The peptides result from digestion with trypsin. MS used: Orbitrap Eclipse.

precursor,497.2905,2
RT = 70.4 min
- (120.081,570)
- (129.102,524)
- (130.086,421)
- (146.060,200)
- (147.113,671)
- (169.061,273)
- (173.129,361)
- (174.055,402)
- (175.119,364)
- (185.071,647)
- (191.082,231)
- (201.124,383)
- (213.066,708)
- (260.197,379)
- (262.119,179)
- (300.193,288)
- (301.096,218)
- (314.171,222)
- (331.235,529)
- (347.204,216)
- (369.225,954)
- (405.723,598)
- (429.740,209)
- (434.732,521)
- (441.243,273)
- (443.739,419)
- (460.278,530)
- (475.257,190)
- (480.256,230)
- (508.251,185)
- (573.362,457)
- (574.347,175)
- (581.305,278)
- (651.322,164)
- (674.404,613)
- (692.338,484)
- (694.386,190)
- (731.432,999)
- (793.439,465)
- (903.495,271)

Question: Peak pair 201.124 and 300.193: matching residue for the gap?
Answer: Delta = 99.069; match: valine (V) (residue mass 99.068).

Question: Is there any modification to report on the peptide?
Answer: No modifications to list.

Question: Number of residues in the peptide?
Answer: 9 residues in total.

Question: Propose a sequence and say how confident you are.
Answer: SLVLPDPPR [99%]

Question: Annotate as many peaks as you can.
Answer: 173.129 a2, 175.119 y1, 201.124 b2, 300.193 b3, 369.225 y3, 581.305 y5, 694.386 y6

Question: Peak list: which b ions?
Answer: b2 and b3.

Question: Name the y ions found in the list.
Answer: y1, y3, y5 and y6.